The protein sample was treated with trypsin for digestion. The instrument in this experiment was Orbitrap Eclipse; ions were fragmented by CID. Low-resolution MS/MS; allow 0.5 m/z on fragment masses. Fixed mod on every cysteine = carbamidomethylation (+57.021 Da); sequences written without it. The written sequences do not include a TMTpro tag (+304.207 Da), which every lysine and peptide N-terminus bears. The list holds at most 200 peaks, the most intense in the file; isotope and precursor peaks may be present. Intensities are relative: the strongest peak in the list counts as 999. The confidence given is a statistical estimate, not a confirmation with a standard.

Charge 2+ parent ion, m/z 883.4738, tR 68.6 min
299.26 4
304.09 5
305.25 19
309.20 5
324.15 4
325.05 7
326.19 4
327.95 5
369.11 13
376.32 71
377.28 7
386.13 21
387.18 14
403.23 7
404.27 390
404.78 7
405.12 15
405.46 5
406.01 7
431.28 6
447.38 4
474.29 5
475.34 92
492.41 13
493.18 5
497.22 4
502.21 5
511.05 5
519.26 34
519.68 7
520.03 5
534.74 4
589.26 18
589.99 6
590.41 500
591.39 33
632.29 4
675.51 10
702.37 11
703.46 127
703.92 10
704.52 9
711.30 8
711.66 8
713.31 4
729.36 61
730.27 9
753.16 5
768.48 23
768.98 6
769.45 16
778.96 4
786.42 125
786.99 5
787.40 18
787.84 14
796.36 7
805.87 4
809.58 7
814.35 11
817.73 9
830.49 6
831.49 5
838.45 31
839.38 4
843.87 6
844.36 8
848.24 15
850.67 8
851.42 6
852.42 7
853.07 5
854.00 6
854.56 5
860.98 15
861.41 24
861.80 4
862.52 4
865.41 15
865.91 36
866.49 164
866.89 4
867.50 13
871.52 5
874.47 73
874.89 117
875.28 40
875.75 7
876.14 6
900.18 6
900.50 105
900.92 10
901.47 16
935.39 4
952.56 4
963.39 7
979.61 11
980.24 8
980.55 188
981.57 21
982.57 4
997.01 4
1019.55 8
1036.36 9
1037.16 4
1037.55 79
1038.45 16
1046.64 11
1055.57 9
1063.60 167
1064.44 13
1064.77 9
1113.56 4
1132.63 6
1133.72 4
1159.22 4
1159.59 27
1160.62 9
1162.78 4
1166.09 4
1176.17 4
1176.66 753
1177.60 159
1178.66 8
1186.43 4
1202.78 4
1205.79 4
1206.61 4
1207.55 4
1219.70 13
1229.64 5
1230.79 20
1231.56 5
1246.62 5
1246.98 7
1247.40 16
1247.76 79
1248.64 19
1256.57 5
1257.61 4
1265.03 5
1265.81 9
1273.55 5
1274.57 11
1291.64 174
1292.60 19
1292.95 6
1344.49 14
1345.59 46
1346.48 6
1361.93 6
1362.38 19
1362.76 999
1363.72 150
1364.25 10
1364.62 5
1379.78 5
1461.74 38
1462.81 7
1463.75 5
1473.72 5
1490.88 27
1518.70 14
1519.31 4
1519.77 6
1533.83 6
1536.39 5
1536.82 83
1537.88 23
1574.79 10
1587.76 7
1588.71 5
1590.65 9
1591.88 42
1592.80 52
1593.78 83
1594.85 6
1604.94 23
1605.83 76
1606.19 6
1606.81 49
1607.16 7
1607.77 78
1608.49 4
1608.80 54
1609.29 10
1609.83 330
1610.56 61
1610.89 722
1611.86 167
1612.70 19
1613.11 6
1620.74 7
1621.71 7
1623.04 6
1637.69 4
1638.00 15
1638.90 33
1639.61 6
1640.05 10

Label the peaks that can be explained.
519.26: y4
729.36: y6 +PI
786.42: y7 +G
900.50: y8 +N
1063.60: y9 +Y
1176.66: y10 +L
1291.64: y11 +D
475.34: b2 +VA
590.41: b3 +D
703.46: b4 +L
866.49: b5 +Y
980.55: b6 +N
1037.55: b7 +G
1247.76: b9 +PI
1490.88: b11 +DQ
1591.88: b12 +T
768.48: y7-H2O
1159.59: y10-NH3
1230.79: b9-NH3
376.32: a1
838.45: a5
404.27: y3 or b1
1362.76: y12 or b10
874.47: prec-H2O^2+
591.39: b3 iso1
730.27: y6 iso1
981.57: b6 iso1
1038.45: b7 iso1
1064.44: y9 iso1
1160.62: y10-NH3 iso1
1177.60: y10 iso1
1248.64: b9 iso1
1292.60: y11 iso1
1592.80: b12 iso1

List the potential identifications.
VADLYNGPIDQTR (prob. 0.99)

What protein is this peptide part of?
cAMP-binding proteins-catabolite gene activator and regulatory subunit of cAMP-dependent protein kinase (KY5_2744, A0A291Q809), residues 254 to 266.

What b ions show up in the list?
b2, b3, b4, b5, b6, b7, b9, b11 and b12.

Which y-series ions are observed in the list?
y4, y6, y7, y8, y9, y10 and y11.